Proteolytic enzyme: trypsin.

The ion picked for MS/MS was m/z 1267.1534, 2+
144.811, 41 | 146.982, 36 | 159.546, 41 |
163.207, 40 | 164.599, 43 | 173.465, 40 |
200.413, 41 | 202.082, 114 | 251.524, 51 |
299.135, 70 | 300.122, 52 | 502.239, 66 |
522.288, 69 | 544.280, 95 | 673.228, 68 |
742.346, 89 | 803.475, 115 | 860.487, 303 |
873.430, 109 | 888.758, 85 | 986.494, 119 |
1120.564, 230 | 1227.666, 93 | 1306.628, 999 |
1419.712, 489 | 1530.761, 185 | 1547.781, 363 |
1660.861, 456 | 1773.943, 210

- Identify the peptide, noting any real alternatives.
  SNLQTSELLQIGEMEGPALDLFK
Confidence: 99%
Other contenders: n/a

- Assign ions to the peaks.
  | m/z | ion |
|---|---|
| 202.082 | b2 |
| 522.288 | y4 |
| 544.280 | b5 |
| 742.346 | b7-H2O |
| 803.475 | y7 |
| 860.487 | y8 |
| 873.430 | b8 |
| 986.494 | y18-H2O^2+ |
| 1120.564 | y10 |
| 1227.666 | b11 |
| 1306.628 | y12 |
| 1419.712 | y13 |
| 1530.761 | y14-NH3 |
| 1547.781 | y14 |
| 1660.861 | y15 |
| 1773.943 | y16 |

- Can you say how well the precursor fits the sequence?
  From the calculated m/z, 1267.1464, an error of +5.6 ppm follows.

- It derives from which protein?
  Signal recognition particle subunit SRP68 (At5g61970, A0A654GEA1), residues 224 to 246; the same sequence is also encoded elsewhere (other genes: 1).